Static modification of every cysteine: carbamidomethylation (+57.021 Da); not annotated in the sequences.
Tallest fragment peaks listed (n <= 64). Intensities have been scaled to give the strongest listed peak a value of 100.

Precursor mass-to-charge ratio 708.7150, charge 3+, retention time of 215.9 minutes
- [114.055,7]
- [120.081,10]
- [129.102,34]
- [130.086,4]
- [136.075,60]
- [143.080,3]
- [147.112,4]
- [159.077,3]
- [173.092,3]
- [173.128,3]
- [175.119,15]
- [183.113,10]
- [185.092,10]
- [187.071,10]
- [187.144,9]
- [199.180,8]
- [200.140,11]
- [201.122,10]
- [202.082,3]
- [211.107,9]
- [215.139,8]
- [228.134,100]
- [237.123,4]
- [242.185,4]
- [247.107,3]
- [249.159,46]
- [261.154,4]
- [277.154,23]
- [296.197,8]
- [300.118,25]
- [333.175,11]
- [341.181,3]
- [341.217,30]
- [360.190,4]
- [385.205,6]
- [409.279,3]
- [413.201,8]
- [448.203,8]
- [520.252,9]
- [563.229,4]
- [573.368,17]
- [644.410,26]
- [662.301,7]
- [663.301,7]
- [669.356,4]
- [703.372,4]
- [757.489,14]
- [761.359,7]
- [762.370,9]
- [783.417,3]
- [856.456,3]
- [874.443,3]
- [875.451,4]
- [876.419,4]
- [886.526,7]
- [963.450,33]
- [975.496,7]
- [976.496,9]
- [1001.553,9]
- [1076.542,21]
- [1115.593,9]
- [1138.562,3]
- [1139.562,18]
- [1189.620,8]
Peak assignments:
- 114.055: b1
- 175.119: y1
- 185.092: b2
- 300.118: b3
- 341.181: PDK internal
- 385.205: a4
- 413.201: b4
- 573.368: y5
- 644.410: y6
- 669.356: b6
- 757.489: y7
- 783.417: y14-H2O^2+
- 856.456: y15^2+
- 886.526: y8
- 975.496: b18^2+
- 1001.553: y9
- 1115.593: y10
Leading candidate: [+42.0106]-AADIKQPDKNDELATAILR
ID confidence: confident
PTMs: acetylation on the N-terminus; Chemical formula: C91H154N26O32; Theoretical neutral mass: 2123.1222 Da; Precursor error: +0.4 ppm; Bond coverage: 12 of 18; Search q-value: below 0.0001; Source protein: vesicle-fusing ATPase (TRIADDRAFT_58897, B3S3Z3)
Likely also present: YLYTLVVDDGEK (2+), giving y1 147.112, b2 277.154, y3 333.175, y4 448.203, y5 563.229, y7 761.359, y8 874.443, y10 1138.562, b10 1139.562

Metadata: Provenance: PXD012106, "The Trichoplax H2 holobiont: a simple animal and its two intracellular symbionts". Sample: Trichoplax sp. H2. Digestion enzyme: trypsin. Which instrument and fragmentation? Q Exactive and HCD.